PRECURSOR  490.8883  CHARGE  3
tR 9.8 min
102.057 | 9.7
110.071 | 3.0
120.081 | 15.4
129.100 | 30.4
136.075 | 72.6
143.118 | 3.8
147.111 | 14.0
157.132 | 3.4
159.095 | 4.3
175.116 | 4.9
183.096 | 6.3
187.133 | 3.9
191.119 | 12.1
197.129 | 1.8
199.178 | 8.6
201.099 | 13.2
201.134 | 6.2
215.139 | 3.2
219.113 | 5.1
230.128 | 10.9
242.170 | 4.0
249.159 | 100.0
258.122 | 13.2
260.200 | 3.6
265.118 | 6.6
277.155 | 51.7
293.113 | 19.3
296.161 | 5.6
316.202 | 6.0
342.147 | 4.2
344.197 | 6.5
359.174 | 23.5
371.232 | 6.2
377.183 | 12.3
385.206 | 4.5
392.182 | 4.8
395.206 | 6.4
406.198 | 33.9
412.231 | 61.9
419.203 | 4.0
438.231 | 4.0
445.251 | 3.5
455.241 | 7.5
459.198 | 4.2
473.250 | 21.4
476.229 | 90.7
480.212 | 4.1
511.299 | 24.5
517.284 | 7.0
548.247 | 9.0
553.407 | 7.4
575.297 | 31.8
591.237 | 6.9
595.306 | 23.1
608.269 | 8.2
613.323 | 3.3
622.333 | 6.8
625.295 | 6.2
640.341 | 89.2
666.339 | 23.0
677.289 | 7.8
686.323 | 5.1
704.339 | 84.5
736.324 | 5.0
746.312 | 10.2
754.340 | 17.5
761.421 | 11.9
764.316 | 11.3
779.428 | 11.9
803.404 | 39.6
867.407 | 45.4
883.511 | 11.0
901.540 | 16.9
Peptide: RFDEESVQSDMK
Confidence: high
PTMs: none | Molecular formula: C60H95N17O24S | Monoisotopic mass: 1469.6457 Da | Precursor neutral mass: 1469.643 Da
Peak labels: y1 = 147.111, y4 = 480.212, y5 = 608.269, b3 = 419.203, b4 = 548.247, b5 = 677.289, b6 = 764.316, y5-NH3 = 591.237, b3-H2O 2+ = 201.099, b6-H2O = 746.312, a6 = 736.324, imm F = 120.081

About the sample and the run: Protease for the digest: trypsin.